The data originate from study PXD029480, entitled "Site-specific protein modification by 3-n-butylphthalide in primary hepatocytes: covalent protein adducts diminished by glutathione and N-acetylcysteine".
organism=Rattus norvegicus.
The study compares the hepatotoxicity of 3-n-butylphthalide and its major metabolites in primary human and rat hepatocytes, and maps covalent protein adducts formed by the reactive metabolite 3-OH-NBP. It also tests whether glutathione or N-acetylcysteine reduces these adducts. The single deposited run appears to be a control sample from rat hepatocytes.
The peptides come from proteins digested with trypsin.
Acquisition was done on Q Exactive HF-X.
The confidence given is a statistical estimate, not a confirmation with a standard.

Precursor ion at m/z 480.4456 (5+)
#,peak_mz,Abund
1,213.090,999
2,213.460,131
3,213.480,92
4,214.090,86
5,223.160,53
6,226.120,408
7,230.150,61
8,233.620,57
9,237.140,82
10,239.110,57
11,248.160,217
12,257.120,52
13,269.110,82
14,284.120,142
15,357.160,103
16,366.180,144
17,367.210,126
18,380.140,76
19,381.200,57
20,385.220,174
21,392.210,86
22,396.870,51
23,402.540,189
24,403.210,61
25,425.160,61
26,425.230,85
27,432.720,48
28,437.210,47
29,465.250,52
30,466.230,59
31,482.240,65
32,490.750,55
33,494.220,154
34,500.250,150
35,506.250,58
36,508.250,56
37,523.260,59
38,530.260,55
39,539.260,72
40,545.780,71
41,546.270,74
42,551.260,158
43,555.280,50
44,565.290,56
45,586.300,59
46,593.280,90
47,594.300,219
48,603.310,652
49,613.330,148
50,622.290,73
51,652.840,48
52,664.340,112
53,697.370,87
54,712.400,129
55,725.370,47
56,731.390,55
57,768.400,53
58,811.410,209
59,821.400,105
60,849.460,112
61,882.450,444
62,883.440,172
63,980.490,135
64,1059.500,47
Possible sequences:
1) GGAEVHIFAPDVPQMHVIDHTK, 0.99
Mods: none; Molecular formula: C107H164N30O31S; Theoretical neutral mass: 2397.1899 Da; Observed mass: 2397.192 Da
Fragment assignments: 248.160 (y2) | 385.220 (y3) | 500.250 (y4) | 613.330 (y5) | 712.400 (y6) | 849.460 (y7) | 425.230 (y7 2+) | 980.490 (y8) | 490.750 (y8 2+) | 603.310 (y10 2+) | 402.540 (y10 3+) | 652.840 (y11 2+) | 506.250 (y13 3+) | 551.260 (b6) | 664.340 (b7) | 811.410 (b8) | 882.450 (b9) | 230.150 (y2-H2O) | 367.210 (y3-H2O) | 482.240 (y4-H2O) | 545.780 (y9-H2O 2+) | 546.270 (y9-NH3 2+) | 594.300 (y10-H2O 2+) | 432.720 (b9-H2O 2+) | 523.260 (a6) | 226.120 (internal PQ) | 357.160 (internal PQM) | 366.180 (internal EVH) | 494.220 (internal PQMH)